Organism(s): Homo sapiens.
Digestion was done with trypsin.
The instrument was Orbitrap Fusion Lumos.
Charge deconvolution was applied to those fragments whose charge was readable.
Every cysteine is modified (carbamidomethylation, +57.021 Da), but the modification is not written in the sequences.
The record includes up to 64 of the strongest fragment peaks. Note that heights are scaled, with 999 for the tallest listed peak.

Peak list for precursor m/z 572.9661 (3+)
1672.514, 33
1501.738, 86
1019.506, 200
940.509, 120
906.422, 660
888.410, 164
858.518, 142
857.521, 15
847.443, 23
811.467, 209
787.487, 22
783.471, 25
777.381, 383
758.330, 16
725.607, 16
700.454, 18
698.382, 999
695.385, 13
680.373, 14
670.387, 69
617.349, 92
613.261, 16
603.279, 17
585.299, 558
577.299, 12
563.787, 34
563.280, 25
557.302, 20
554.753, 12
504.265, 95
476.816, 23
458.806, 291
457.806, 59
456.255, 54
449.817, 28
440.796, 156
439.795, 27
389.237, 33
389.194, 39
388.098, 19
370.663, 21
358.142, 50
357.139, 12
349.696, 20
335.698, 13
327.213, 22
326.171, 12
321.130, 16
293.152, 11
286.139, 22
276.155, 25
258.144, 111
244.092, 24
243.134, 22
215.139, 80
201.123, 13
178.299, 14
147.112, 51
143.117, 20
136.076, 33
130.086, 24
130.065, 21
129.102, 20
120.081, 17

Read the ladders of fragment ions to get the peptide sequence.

For the precursor at m/z 572.9661 in charge state 3+, the neutral mass is 1715.876 Da.

y series, read from the C-terminus, starting from water plus a proton (19.018):
y1 147.112: +128.094 = K
y2 276.155: +129.043 = E
y3 389.237: +113.082 = L/I
y4 504.265: +115.028 = D
y5 617.349: +113.084 = L/I
y6 777.381: +160.032 = C(+57.02)
y7 906.422: +129.041 = E
y8 1019.506: +113.084 = L/I
How far from the last y ion to MH+? 697.38 = a stretch of undetermined residues

Starting from a proton (1.007), the b series reads from the N-terminus:
b 327.213: +326.206 = a stretch of undetermined residues
b 456.255: +129.042 = E
b 585.299: +129.044 = E
b 698.382: +113.083 = L/I
b 811.467: +113.085 = L/I
b 940.509: +129.042 = E

What the steps support is (326.206 Da)EELLECLDLEK; they leave the rest open. Each L may be isoleucine.

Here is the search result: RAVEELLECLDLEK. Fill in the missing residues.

RAV weighs 326.207, for the gap of 326.206.
Calculated mass 1715.876 Da; observed 1715.876 Da.

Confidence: 0.99
Peak labels: 129.10 [y1-H2O], 130.09 [y1-NH3], 147.11 [y1], 215.14 [internal EL-CO], 243.13 [internal EL], 258.14 [y2-H2O], 276.16 [y2], 293.15 [b5 2+], 327.21 [b3], 349.70 [b6 2+], 389.19 [y6 2+], 389.24 [y3], 456.26 [b4], 504.27 [y4], 557.30 [a5], 585.30 [b5], 617.35 [y5], 670.39 [a6], 680.37 [b6-H2O], 698.38 [b6], 777.38 [y6], 783.47 [a7], 811.47 [b7], 888.41 [y7-H2O], 906.42 [y7], 940.51 [b8], 1019.51 [y8]